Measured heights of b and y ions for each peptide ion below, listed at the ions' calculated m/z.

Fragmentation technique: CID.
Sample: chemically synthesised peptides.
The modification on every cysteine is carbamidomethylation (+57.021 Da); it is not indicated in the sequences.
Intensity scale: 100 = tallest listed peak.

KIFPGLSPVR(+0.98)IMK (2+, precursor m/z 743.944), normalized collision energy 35
242.186 2 b2
278.153 4 y2
372.226 6 b7(2+)
389.255 25 b3
391.237 15 y3
486.307 1 b4
543.329 1 b5
548.323 1 y4
549.821 17 y10(2+)
605.371 4 b11(2+)
623.355 49 y11(2+)
647.391 2 y5
656.413 9 b6
670.892 4 b12(2+)
679.897 4 y12(2+)
831.476 18 y7
939.566 5 b9
944.560 3 y8
1001.581 7 y9
1096.651 4 b10
1098.634 100 y10
1209.735 10 b11
1245.702 23 y11
1340.776 7 b12
1358.786 8 y12

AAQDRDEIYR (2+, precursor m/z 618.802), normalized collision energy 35
175.119 3 y1
271.140 9 b3
271.638 2 b5(2+)
338.182 100 y2
386.167 17 b4
426.222 3 y6(2+)
450.215 3 b8(2+)
451.266 35 y3
483.736 3 y7(2+)
531.746 3 b9(2+)
542.268 2 b5
547.765 71 y8(2+)
580.309 9 y4
583.283 14 y9(2+)
657.295 2 b6
695.336 20 y5
786.338 9 b7
851.437 19 y6
899.422 30 b8
966.464 41 y7
1062.485 17 b9
1094.522 3 y8

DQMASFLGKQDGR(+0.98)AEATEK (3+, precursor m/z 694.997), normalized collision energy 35
244.093 18 b2
276.155 1 y2
375.133 10 b3
377.203 4 y3
403.206 1 y7(2+)
431.717 3 y8(2+)
446.170 9 b4
448.240 7 y4
489.739 2 b9(2+)
533.202 5 b5
553.769 5 b10(2+)
577.283 13 y5
611.282 5 b11(2+)
617.307 5 y11(2+)
639.793 5 b12(2+)
645.818 26 y12(2+)
648.320 34 y6
702.360 4 y13(2+)
718.335 9 b13(2+)
753.854 11 b14(2+)
775.894 15 y14(2+)
793.355 19 b7
805.405 3 y7
818.375 6 b15(2+)
819.410 59 y15(2+)
850.376 3 b8
853.894 4 b16(2+)
854.929 58 y16(2+)
862.427 8 y8
904.418 4 b17(2+)
920.449 100 y17(2+)
968.939 2 b18(2+)
977.453 5 y9
978.471 5 b9
1106.530 2 b10
1221.557 2 b11
1278.578 1 b12

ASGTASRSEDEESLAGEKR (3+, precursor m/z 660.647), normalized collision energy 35
216.632 1 y3(2+)
245.143 4 y4(2+)
280.661 11 y5(2+)
303.214 48 y2
317.146 3 b4
337.203 8 y6(2+)
380.719 21 y7(2+)
388.183 2 b5
432.257 5 y3
445.241 10 y8(2+)
481.712 2 b10(2+)
489.278 78 y4
509.762 28 y9(2+)
546.234 6 b11(2+)
560.315 100 y5
567.275 9 y10(2+)
610.755 8 b12(2+)
631.316 21 b7
654.271 6 b13(2+)
673.399 26 y6
675.313 5 y12(2+)
710.813 9 b14(2+)
718.348 2 b8
746.332 9 b15(2+)
753.363 4 y13(2+)
760.431 41 y7
774.842 5 b16(2+)
796.879 23 y14(2+)
832.398 43 y15(2+)
839.364 14 b17(2+)
847.390 12 b9
882.922 16 y16(2+)
889.474 8 y8
903.411 6 b18(2+)
911.432 71 y17(2+)
954.948 13 y18(2+)
962.417 24 b10
1018.516 5 y9
1091.460 13 b11
1133.543 2 y10
1220.503 12 b12
1307.535 8 b13
1420.619 4 b14
1491.656 1 b15

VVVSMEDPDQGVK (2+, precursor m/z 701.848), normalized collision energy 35
199.144 2 b2
298.213 12 b3
303.203 8 y3
385.245 8 b4
431.261 9 y4
444.209 1 y8(2+)
509.729 7 y9(2+)
516.285 24 b5
546.288 9 y5
553.245 6 y10(2+)
602.779 100 y11(2+)
643.341 67 y6
645.328 36 b6
652.314 5 y12(2+)
758.368 80 y7
760.355 37 b7
857.407 2 b8
887.411 98 y8
972.434 8 b9
1018.451 30 y9
1100.493 10 b10
1105.483 81 y10
1157.514 3 b11
1204.551 47 y11
1256.583 48 b12

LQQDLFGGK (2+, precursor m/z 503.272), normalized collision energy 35
204.134 1 y2
242.150 33 b2
261.156 7 y3
370.208 5 b3
382.701 1 y7(2+)
408.224 9 y4
446.730 13 y8(2+)
485.235 25 b4
521.308 5 y5
598.320 3 b5
636.335 15 y6
745.388 5 b6
764.394 100 y7
802.409 1 b7
859.431 2 b8
892.452 2 y8

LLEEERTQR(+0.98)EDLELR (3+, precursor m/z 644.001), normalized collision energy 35
227.175 12 b2
288.203 6 y2
356.218 3 b3
417.246 4 y3
466.246 3 y7(2+)
485.261 2 b4
500.259 5 b8(2+)
530.330 9 y4
578.801 11 b9(2+)
580.799 3 y9(2+)
614.303 1 b5
658.849 4 y10(2+)
700.836 7 b11(2+)
723.371 14 y11(2+)
757.378 2 b12(2+)
770.404 3 b6
774.399 14 y6
787.892 17 y12(2+)
821.900 7 b13(2+)
852.413 100 y13(2+)
871.452 2 b7
878.442 1 b14(2+)
908.955 13 y14(2+)
931.484 4 y7
999.511 3 b8

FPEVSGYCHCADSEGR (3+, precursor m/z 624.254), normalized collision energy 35
232.140 10 y2
245.128 10 b2
374.171 12 b3
397.659 2 y7(2+)
448.215 20 y4
466.188 8 y8(2+)
473.239 10 b4
539.227 8 b9(2+)
546.203 12 y9(2+)
560.271 6 b5
563.242 10 y5
617.293 4 b6
634.279 14 y6
654.760 2 b11(2+)
656.246 29 y11(2+)
699.762 96 y12(2+)
712.274 12 b12(2+)
749.296 47 y13(2+)
794.310 20 y7
813.817 100 y14(2+)
820.311 12 b14(2+)
862.344 35 y15(2+)
931.369 6 y8
940.387 4 b8
1077.446 4 b9

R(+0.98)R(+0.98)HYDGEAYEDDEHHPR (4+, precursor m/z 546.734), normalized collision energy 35
272.172 9 y2
273.648 5 y4(2+)
338.170 10 y5(2+)
365.667 5 b5(2+)
394.178 2 b6(2+)
395.683 7 y6(2+)
399.836 23 y9(3+)
409.231 7 y3
423.515 22 y10(3+)
427.183 3 b10(3+)
452.236 3 b3
453.197 18 y7(2+)
458.699 9 b7(2+)
485.536 18 y12(3+)
494.218 7 b8(2+)
517.718 35 y8(2+)
523.878 1 y13(3+)
575.749 2 b9(2+)
578.233 6 y14(3+)
592.568 1 b14(3+)
599.250 100 y9(2+)
623.919 20 y15(3+)
634.768 46 y10(2+)
638.254 1 b15(3+)
640.271 2 b10(2+)
670.605 3 b16(3+)
675.332 1 y5
676.281 6 y16(3+)
697.784 2 b11(2+)
699.289 6 y11(2+)
727.800 22 y12(2+)
730.327 2 b5
755.297 4 b12(2+)
785.314 8 y13(2+)
790.359 2 y6
866.845 2 y14(2+)
888.348 1 b14(2+)
916.391 1 b7
935.375 2 y15(2+)
987.428 2 b8

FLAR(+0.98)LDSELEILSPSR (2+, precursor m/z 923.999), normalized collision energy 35
332.197 2 b3
359.204 31 y3
446.236 100 y4
489.282 3 b4
559.320 45 y5
602.366 3 b5
672.404 33 y6
717.393 4 b6
758.404 4 y13(2+)
793.923 5 y14(2+)
801.446 23 y7
804.425 1 b7
914.531 14 y8
933.468 1 b8
1043.573 8 y9
1046.552 7 b9
1130.605 17 y10
1175.594 14 b10
1245.632 44 y11
1288.678 26 b11
1358.716 39 y12
1401.762 55 b12
1488.794 20 b13
1515.801 2 y13
1586.838 2 y14

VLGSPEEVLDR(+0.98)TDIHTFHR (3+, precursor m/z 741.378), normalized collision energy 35
357.213 2 b4
592.302 1 y9(2+)
697.353 2 y5
706.357 3 y11(2+)
712.351 1 b7
820.413 1 y13(2+)
924.504 2 b9
925.464 1 y7
933.461 39 y15(2+)
976.977 5 y16(2+)
1005.487 100 y17(2+)
1062.029 4 y18(2+)

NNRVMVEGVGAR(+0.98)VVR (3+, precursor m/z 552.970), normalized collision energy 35
175.119 7 y1
229.093 1 b2
242.635 1 b4(2+)
265.674 1 y4(2+)
274.187 24 y2
301.193 2 y5(2+)
308.155 2 b5(2+)
329.703 9 y6(2+)
357.689 3 b6(2+)
373.256 20 y3
379.238 4 y7(2+)
385.194 2 b3
407.748 10 y8(2+)
422.211 9 b7(2+)
450.721 14 b8(2+)
472.270 4 y9(2+)
484.263 2 b4
500.256 100 b9(2+)
521.804 5 y10(2+)
528.766 26 b10(2+)
530.341 15 y4
564.285 13 b11(2+)
601.378 14 y5
615.303 5 b5
642.828 19 b12(2+)
658.399 66 y6
692.362 47 b13(2+)
714.372 6 b6
714.909 2 y13(2+)
741.896 42 b14(2+)
757.468 3 y7
814.489 7 y8
843.414 9 b7
900.436 10 b8
943.532 1 y9
999.504 9 b9
1056.526 1 b10